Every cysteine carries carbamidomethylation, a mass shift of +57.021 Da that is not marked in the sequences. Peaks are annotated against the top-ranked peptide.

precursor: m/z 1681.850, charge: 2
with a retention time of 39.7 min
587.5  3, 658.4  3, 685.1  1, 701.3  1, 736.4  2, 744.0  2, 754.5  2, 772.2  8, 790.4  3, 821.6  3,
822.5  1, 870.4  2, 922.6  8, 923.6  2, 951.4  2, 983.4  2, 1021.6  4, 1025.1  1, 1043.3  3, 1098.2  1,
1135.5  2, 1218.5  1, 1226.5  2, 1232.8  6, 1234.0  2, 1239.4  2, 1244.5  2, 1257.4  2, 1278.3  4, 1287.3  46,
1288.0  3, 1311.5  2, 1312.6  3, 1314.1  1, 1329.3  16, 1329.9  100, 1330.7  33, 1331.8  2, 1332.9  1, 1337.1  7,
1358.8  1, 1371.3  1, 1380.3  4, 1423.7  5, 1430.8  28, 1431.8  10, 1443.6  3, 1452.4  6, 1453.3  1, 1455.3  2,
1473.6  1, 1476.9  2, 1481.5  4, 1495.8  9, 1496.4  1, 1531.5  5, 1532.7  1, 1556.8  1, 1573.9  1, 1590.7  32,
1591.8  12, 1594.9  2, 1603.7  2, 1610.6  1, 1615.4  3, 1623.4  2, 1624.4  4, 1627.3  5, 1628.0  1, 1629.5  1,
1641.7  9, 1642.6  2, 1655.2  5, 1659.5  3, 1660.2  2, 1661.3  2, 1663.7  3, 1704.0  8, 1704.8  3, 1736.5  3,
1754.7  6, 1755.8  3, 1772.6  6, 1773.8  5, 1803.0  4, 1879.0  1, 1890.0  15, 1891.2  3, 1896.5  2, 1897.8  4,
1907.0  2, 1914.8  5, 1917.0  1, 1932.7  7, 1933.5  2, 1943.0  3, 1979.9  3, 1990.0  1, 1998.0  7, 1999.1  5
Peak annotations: y5+ at 587.5, y6+ +A at 658.4, y7+ +Y at 821.6, y8+ +T at 922.6, y9+ +V at 1021.6, y10+ +N at 1135.5, y11+ +P at 1232.8, y12+ +P at 1329.9, y13+ +T at 1430.8, y14+ +C at 1590.7, y15+ +L at 1704.0, y16+ +V at 1803.0, y17+ +S at 1890.0, y24++ at 1287.3, y26++ +SV at 1380.3, y27++ +S at 1423.7, y28++ +G at 1452.4, y29++ +S at 1495.8, y30++ +A at 1531.5, y32++ +SV at 1624.4, b9+ at 790.4, b19+ at 1772.6, b20+ +C at 1932.7, y12-NH3+ at 1312.6, b12-H2O+ at 1043.3, b18-H2O+ at 1641.7, b19-H2O+ at 1754.7, b20-H2O+ at 1914.8, y7+ 13C at 822.5, y8+ 13C at 923.6, y12+ 13C at 1330.7, y13+ 13C at 1431.8, y14+ 13C at 1591.8, b18-H2O+ 13C at 1642.6, y15+ 13C at 1704.8, b19-H2O+ 13C at 1755.8, b19+ 13C at 1773.8, b20+ 13C at 1933.5
Ranking:
1. DSVASGSSVPSSPVSESVLCTPPNVTYASVILR: 99%
PTMs: only the fixed ones
Elemental formula: C144H236N38O52S
Theoretical neutral mass: 3361.6712 Da
Matched intensity: 71%
Bonds covered: 20 of 32
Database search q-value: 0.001
Measured neutral mass: 3361.685 Da
Order taken from the database: S2-V3, S8-V9, P10-E16, S29-R33

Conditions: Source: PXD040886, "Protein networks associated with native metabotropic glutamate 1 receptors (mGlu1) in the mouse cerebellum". The sample material stems from Mus musculus. For digestion, trypsin was used. The mass spectrometer used was LTQ Orbitrap, with CID as the fragmentation method. Expect fragment mass errors of up to 0.5 m/z.